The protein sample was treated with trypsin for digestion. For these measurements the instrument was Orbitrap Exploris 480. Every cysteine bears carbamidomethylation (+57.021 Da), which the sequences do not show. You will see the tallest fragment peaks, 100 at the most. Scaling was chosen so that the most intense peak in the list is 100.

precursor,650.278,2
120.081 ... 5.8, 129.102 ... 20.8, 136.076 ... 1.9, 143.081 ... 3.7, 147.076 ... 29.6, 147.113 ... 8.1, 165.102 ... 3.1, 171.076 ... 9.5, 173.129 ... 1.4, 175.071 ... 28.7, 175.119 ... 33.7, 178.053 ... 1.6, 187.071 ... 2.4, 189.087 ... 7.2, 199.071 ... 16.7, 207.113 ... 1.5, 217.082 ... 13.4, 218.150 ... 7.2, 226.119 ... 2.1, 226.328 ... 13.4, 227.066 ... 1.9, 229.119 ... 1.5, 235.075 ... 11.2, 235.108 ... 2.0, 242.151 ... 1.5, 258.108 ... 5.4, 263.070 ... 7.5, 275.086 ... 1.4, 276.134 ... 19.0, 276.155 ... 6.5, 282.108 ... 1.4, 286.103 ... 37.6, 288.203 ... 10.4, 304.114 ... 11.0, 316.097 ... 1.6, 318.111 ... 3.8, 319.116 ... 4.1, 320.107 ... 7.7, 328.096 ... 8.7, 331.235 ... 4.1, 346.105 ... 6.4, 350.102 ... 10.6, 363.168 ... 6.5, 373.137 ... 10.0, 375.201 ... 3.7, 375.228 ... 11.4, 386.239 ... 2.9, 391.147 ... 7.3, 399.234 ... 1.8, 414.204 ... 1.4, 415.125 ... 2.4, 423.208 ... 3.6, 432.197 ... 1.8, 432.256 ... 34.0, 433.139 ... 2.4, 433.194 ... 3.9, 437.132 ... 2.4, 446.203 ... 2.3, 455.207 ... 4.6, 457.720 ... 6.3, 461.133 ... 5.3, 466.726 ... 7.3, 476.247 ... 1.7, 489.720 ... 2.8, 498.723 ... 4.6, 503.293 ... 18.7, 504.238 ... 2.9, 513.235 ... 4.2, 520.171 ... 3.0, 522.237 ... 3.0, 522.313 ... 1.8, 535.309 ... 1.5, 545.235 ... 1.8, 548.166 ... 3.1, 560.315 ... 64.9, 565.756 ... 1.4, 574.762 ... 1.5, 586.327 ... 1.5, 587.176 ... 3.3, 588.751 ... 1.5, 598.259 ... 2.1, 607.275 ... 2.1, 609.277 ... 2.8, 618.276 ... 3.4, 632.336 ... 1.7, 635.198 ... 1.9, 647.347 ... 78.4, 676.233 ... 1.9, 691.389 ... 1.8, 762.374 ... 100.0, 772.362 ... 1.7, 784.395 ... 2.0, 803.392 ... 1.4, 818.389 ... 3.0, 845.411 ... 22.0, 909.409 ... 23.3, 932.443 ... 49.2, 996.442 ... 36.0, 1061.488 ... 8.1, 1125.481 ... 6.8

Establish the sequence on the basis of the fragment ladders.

Neutral precursor mass: 1298.541 Da, from m/z 650.278 at charge 2+.

y series read C-terminus first; origin at water plus a proton (19.018):
y1 175.119: +156.101 = R
y2 288.203: +113.084 = L/I
y4 432.256: +144.053 = a mass that would fit G + S
y5 503.293: +71.037 = A
y6 560.315: +57.022 = G
y7 647.347: +87.032 = S
y8 762.374: +115.027 = D
y9 909.409: +147.035 = M(+15.99)
y10 996.442: +87.033 = S
y11 1125.481: +129.039 = E
MH+ exceeds the last y ion by 174.07, corresponding to a gap consistent with S + S

b-ion ladder, read starting at the N-terminus, from a single proton (1.007):
b2 175.071: +174.064 = a gap consistent with S + S
b3 304.114: +129.043 = E
b4 391.147: +87.033 = S

These steps get as far as [174.064 Da]ESM(ox)DSGA[144.053 Da]LR, leaving the gaps open. Any L could be I.

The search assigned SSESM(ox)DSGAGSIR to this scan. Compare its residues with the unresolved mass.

The gap of 174.064 is SS, calculated 174.064.
The gap of 144.053 is GS, calculated 144.053.
Its calculated mass is 1298.541 Da, and the precursor gives 1298.541.

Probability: 99%
Ion assignments: 147.076 = a2, 175.071 = b2, 175.119 = y1, 189.087 = int. SE-CO, 199.071 = int. SE-H2O, 217.082 = int. SE, 235.075 = int. SM(ox), 263.070 = int. M(ox)D, 286.103 = b3-H2O, 288.203 = y2, 304.114 = b3, 350.102 = int. SM(ox)D, 373.137 = b4-H2O, 391.147 = b4, 423.208 = y9-CH4SO(2+), 432.256 = y4, 437.132 = int. SM(ox)DS, 446.203 = y9-H2O(2+), 455.207 = y9(2+), 466.726 = y10-CH4SO(2+), 489.720 = y10-H2O(2+), 498.723 = y10(2+), 503.293 = y5, 520.171 = b5-H2O, 560.315 = y6, 618.276 = parent-CH4SO(2+), 635.198 = b6-H2O, 647.347 = y7, 762.374 = y8, 845.411 = y9-CH4SO, 909.409 = y9, 932.443 = y10-CH4SO, 996.442 = y10, 1061.488 = y11-CH4SO, 1125.481 = y11